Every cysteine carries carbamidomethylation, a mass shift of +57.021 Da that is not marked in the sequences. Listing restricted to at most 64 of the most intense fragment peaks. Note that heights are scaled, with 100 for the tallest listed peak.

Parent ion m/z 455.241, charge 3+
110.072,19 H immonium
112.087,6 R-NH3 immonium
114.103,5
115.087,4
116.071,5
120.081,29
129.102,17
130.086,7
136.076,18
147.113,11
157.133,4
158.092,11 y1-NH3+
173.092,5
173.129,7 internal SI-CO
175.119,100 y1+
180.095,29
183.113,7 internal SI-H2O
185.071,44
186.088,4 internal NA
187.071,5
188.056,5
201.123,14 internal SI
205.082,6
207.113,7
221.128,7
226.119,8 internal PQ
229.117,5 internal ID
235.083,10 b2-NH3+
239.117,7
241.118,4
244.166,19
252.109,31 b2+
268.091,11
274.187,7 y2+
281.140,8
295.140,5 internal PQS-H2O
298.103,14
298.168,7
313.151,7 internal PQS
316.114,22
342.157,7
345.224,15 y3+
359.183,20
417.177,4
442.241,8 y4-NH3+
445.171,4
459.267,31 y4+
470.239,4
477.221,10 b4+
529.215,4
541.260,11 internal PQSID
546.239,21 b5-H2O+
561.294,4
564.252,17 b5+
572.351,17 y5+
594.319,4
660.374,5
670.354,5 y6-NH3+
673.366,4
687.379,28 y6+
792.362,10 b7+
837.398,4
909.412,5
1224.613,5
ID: NHPQSIDLNAVR 0.99
Formula: C57H94N20O19 | Calculated monoisotopic mass: 1362.7004 Da | Matched intensity: 52% | Backbone bonds with an ion: 9 of 11 | Precursor neutral mass: 1362.701 Da

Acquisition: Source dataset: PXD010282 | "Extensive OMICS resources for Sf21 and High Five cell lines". The study covers Spodoptera frugiperda and Trichoplusia ni. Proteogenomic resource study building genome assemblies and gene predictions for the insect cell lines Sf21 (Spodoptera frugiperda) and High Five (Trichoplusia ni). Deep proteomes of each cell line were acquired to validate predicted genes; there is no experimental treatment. The sample: strain: Sf21; material: cells; extract: tryptic peptides, high pH reversed-phase prefractionated; method: MaxQuant Andromeda peak list, HCD FTMS. Digestion protease: trypsin. Fragment peaks have been charge-reduced to 1+ wherever their charge could be determined.